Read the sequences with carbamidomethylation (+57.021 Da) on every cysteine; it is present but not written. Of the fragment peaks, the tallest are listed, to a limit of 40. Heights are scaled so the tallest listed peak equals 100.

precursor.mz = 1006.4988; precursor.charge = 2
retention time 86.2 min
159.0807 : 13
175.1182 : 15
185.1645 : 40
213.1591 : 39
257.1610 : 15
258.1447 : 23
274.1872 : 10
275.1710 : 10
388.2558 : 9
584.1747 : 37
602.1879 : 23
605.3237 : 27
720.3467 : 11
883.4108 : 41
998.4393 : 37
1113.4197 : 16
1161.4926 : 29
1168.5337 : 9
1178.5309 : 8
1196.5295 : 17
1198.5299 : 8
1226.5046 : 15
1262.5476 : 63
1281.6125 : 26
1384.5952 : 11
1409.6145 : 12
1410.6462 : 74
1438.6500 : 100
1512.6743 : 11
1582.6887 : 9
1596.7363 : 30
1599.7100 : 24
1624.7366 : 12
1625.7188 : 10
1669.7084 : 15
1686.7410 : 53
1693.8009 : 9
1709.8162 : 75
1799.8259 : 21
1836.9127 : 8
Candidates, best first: {"IVISSNNNMNSIEWLQK with a sodium ion in place of a proton (+21.982 Da) (unlocalised)": "weak"}
Observed mass: 2010.983 Da
Fragment matches: 185.1645 (a2) | 213.1591 (b2) | 257.1610 (y2-H2O) | 258.1447 (y2-NH3) | 275.1710 (y2) | 388.2558 (y3) | 1438.6500 (b13) | 1512.6743 (y12) | 1582.6887 (y13-NH3) | 1596.7363 (a14) | 1599.7100 (y13) | 1624.7366 (b14) | 1669.7084 (y14-NH3) | 1686.7410 (y14) | 1799.8259 (y15)

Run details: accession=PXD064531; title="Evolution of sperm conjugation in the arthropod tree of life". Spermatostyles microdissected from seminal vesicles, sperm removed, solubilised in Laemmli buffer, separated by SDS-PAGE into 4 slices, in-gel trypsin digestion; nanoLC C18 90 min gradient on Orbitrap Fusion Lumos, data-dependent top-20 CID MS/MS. Recorded for this sample: organism: Cuerna striata; material: spermatostyles (pooled from several males); extract: SDS-PAGE gel slice, in-gel tryptic digest; fraction: gel slice 4. The peptides result from digestion with trypsin. Data acquired on Orbitrap Fusion Lumos.